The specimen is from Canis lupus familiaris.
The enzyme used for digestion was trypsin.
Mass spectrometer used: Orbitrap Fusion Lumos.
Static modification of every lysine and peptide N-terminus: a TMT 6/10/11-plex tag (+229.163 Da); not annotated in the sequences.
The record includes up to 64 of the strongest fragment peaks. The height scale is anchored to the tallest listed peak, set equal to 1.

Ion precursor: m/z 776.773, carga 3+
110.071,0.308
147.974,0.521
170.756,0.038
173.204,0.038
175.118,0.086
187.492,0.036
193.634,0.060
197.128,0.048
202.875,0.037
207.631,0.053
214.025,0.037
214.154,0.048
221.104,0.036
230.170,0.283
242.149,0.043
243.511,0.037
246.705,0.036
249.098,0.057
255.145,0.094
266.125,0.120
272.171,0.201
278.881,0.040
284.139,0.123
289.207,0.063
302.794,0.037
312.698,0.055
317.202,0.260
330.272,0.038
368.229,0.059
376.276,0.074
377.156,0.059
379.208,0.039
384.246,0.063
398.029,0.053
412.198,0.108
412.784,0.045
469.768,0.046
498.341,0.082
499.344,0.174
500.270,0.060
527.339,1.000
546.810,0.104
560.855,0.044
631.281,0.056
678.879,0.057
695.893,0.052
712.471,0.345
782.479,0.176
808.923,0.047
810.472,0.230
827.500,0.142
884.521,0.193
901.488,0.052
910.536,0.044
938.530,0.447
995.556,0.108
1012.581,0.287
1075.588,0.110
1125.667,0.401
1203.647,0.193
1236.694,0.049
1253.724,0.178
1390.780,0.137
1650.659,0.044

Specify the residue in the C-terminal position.
Arginine (R).

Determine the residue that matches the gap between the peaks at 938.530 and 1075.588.
The match is histidine (H): gap 137.058, residue mass 137.059.

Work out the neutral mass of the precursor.
Multiplying (m/z − 1.00728) by 3 gives a neutral mass of 2327.297 Da.

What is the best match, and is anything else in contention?
SPLPWQHQLQGDTLIIPR (confidence 99%)

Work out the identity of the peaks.
175.118 y1
272.171 y2
498.341 y4
712.471 y6
827.500 y7
884.521 y8
1012.581 y9
1125.667 y10
1253.724 y11
1390.780 y12
695.893 y12++
901.488 y15++
317.202 b1
527.339 b3
810.472 b5
938.530 b6
1075.588 b7
1203.647 b8
808.923 b12++
255.145 y2-NH3
368.229 y3-NH3
995.556 y9-NH3
1236.694 y11-NH3
289.207 a1
499.344 a3
782.479 a5
910.536 a6
214.154 internal QL-CO
242.149 internal QL
266.125 internal QH
284.139 internal PW
379.208 internal HQL
412.198 internal PWQ
110.071 immonium H
230.170 intact tag

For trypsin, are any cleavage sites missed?
There are none.

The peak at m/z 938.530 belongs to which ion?
At m/z 938.530 the ion is b6, which denotes the first 6 residues (SPLPWQ), charge 1+.

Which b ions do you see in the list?
b1, b3, b5, b6, b7, b8 and b12.